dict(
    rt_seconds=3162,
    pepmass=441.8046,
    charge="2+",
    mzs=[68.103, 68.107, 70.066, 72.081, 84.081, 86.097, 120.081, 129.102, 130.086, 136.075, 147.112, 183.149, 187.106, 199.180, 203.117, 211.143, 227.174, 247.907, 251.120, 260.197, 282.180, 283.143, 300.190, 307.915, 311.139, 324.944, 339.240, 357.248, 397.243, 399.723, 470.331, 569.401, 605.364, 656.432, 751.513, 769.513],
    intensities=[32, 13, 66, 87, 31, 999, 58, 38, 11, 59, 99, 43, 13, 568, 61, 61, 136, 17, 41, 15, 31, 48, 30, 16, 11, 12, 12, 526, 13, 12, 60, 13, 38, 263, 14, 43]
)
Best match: LLSVIPLK
Reliability: 0.99
Modifications: none
Molecular formula: C43H79N9O10
Calculated monoisotopic mass: 881.5950 Da
Precursor mass error: -0.4 ppm
Share of listed intensity explained: 88%
Backbone bonds with an ion: 7 of 7
Source protein: Exosome complex component RRP4 (RRP4, P38792)
Fragment ions: L/I immonium at 86.097, a2 at 199.180, y3 at 357.248, y6 at 656.432, b2 at 227.174, y1 at 147.112, V immonium at 72.081, P immonium at 70.066, internal-IP at 211.143, y4 at 470.331, y7 at 769.513, internal-IP-CO at 183.149, y1-H2O at 129.102, internal-LSV-H2O at 282.180, K-NH3 immonium at 84.081, internal-LSV at 300.190, y2 at 260.197, internal-SV at 187.106, internal-SVIP at 397.243, y5 at 569.401, y3-H2O at 339.240, y1-NH3 at 130.086

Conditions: Biological source: Saccharomyces cerevisiae. Sample conditions: strain: BY4741; material: cells; genotype: NAT3-protein A tagged; treatment: bait Nat3p (NatB); extract: IgG affinity purification of translating ribosomes (sel-TRAP). The sample was digested using trypsin. Recorded with HCD fragmentation (instrument: Q Exactive).